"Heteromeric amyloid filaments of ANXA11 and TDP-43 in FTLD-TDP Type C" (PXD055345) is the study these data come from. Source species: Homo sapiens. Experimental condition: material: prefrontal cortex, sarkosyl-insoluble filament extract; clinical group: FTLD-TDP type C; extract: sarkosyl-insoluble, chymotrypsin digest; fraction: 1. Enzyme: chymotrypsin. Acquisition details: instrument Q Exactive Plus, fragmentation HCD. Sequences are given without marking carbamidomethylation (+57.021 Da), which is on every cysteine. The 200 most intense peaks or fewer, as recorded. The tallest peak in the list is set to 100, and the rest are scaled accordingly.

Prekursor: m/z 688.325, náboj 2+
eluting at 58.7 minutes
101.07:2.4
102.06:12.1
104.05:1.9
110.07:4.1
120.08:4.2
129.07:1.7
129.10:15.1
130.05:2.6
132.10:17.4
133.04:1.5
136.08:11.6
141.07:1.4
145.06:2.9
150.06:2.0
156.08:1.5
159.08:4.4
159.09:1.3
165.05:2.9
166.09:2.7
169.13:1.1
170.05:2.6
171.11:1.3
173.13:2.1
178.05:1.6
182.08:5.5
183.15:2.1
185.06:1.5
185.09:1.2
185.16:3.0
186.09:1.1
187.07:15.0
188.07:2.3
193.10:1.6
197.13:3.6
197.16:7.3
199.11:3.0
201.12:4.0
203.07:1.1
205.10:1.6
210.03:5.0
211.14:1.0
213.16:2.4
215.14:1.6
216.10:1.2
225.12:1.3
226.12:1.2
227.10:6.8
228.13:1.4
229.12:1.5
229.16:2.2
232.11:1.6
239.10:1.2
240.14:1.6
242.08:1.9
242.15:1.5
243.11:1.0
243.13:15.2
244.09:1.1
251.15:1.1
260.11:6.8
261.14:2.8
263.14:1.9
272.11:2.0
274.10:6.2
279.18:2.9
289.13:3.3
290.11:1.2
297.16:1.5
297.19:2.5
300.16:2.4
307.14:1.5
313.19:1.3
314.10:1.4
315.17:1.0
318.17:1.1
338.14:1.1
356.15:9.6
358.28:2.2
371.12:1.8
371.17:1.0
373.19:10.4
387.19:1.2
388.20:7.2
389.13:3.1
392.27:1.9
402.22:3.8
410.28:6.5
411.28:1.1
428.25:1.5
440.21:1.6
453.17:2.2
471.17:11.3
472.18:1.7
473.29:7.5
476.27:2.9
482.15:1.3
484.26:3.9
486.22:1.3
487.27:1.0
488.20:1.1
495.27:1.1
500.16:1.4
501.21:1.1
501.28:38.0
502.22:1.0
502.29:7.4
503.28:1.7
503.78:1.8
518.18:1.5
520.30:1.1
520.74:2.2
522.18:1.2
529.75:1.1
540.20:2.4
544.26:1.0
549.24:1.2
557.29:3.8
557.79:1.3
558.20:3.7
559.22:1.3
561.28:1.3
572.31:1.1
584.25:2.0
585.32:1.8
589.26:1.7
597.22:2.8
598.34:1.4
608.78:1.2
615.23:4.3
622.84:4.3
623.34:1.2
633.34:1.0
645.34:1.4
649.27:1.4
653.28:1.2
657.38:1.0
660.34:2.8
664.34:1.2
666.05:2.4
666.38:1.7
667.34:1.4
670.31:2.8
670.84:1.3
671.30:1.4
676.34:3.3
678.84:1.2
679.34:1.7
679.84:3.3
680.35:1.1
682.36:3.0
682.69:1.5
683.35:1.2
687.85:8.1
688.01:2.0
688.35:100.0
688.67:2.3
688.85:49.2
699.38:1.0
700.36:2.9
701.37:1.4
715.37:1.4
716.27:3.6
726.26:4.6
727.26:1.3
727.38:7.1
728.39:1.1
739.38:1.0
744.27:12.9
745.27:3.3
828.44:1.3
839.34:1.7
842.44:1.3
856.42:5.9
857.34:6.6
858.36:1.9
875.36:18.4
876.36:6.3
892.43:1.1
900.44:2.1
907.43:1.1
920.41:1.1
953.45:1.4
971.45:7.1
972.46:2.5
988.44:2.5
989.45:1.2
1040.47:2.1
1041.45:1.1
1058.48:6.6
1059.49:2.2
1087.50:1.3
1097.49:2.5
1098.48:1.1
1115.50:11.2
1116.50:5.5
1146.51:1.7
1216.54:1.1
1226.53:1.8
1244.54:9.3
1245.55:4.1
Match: KCVLPEEDSGEL, 99%
Mods: only the fixed ones | Chemical formula: C57H94N14O23S | Theoretical neutral mass: 1374.6337 Da | Backbone bonds with an ion: 10 of 11 | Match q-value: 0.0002 | Observed mass: 1374.635 Da | Stretches of unproven order: K1-C2
Identified fragments: 132.10: y1+ +L; 261.14: y2+ +E; 318.17: y3+ +G; 649.27: y6+ +EDS; 875.36: y8+ +PE; 988.44: y9+ +L; 289.13: b2+ +KC; 388.20: b3+ +V; 501.28: b4+ +L; 598.34: b5+ +P; 727.38: b6+ +E; 856.42: b7+ +E; 971.45: b8+ +D; 1058.48: b9+ +S; 529.75: b9++; 1115.50: b10+ +G; 1244.54: b11+ +E; 243.13: y2-H2O+; 300.16: y3-H2O+; 857.34: y8-H2O+; 272.11: b2-NH3+; 371.17: b3-NH3+; 484.26: b4-NH3+; 1040.47: b9-H2O+; 1041.45: b9-NH3+; 520.74: b9-H2O++; 1097.49: b10-H2O+; 1098.48: b10-NH3+; 549.24: b10-H2O++; 1226.53: b11-H2O+; 473.29: a4+; 699.38: a6+; 1216.54: a11+; 274.10: int(SGE); 338.14: int(PEE-H2O); 356.15: int(PEE); 373.19: int(CVL); 389.13: int(EDSG); 471.17: int(PEED); 558.20: int(PEEDS); 615.23: int(PEEDSG); 102.06: E immonium; 133.04: C(cam) immonium; 472.18: int(PEED) isotope; 502.29: b4+ isotope; 728.39: b6+ isotope; 876.36: y8+ isotope; 972.46: b8+ isotope; 989.45: y9+ isotope; 1059.49: b9+ isotope; 1116.50: b10+ isotope; 1245.55: b11+ isotope